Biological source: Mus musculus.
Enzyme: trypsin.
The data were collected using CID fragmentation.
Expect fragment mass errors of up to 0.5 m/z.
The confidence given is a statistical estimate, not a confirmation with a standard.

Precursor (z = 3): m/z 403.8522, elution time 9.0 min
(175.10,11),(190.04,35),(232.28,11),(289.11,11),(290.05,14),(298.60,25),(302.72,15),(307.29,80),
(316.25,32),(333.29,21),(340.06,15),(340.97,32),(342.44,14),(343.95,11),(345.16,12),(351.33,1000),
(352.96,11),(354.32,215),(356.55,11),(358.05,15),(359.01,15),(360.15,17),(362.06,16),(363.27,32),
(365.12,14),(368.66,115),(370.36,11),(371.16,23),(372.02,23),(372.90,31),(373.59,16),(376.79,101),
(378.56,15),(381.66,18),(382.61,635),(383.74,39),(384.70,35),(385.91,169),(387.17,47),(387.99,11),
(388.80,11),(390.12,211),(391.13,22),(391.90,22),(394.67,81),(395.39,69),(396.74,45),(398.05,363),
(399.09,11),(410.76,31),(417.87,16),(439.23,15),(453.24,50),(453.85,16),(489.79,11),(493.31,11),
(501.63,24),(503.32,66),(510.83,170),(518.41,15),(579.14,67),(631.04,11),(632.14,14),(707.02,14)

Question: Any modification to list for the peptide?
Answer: Yes, the peptide has acetylation on the N-terminus and oxidation on M1.

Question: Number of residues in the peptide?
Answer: Number of residues: 10.

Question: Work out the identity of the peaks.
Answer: 190.04 is b1; 333.29 is y3; 354.32 is b5(2+); 390.12 is y4; 391.13 is y4 M+1; 398.05 is prec-H2O(3+); 410.76 is b6(2+); 453.24 is y8(2+); 503.32 is y5; 510.83 is y9(2+); 579.14 is b4

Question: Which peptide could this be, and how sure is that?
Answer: [Acetyl]-M[Oxidation]DHHQLGTGR
P(correct): 99%

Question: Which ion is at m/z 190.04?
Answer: It is b1 at m/z 190.04: the first residue (M), charge 1+.